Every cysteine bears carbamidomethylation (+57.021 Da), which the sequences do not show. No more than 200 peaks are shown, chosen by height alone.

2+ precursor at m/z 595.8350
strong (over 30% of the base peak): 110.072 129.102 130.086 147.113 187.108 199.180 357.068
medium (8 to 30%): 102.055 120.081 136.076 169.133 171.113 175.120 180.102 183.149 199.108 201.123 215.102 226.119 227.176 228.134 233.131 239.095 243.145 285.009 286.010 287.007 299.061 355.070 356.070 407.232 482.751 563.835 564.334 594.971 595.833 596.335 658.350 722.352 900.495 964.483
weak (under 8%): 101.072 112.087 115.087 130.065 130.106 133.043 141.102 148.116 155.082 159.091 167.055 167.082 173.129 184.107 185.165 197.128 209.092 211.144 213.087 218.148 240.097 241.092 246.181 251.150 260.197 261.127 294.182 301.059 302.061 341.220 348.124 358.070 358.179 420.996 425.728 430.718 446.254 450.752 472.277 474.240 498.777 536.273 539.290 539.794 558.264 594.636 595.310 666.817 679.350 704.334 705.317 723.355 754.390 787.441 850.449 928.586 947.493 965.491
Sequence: ILNKWEM[Oxidation]LK
How sure: 99%
Modified residues: oxidation on M7
Molecular formula: C55H91N13O14S
Calculated monoisotopic mass: 1189.6529 Da
Mass error: +2.1 ppm
Bond coverage: 8 of 8
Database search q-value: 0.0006
Ions assigned: 147.113 y(1), 260.197 y(2), 407.232 y(3), 536.273 y(4), 722.352 y(5), 850.449 y(6), 425.728 y(6)++, 964.483 y(7), 482.751 y(7)++, 539.290 y(8)++, 227.176 b(2), 341.220 b(3), 129.102 y(1)-H2O, 130.086 y(1)-NH3, 472.277 y(4)-CH4SO, 900.495 y(7)-CH4SO, 450.752 y(7)-CH4SO++, 474.240 y(7)-NH3++, 199.180 a(2), 563.835 parent-CH4SO++, 595.833 parent++, 558.264 NKWE internal, 102.055 imm(E), 159.091 imm(W), 130.106 y(1)-H2O isotope, 148.116 y(1) isotope, 539.794 y(8)++ isotope, 564.334 parent-CH4SO++ isotope, 596.335 parent++ isotope, 723.355 y(5) isotope, 965.491 y(7) isotope

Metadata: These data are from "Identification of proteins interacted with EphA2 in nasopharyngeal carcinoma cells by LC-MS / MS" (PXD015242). The sample is from Homo sapiens. Recorded for this sample: strain: 5-8F nasopharyngeal carcinoma cell line; material: cell lysate; health: nasopharyngeal carcinoma; extract: anti-EphA2 co-immunoprecipitate, SDS-PAGE in-gel tryptic digest. Digest: trypsin. Tandem mass spectra were obtained on Q Exactive by means of HCD fragmentation.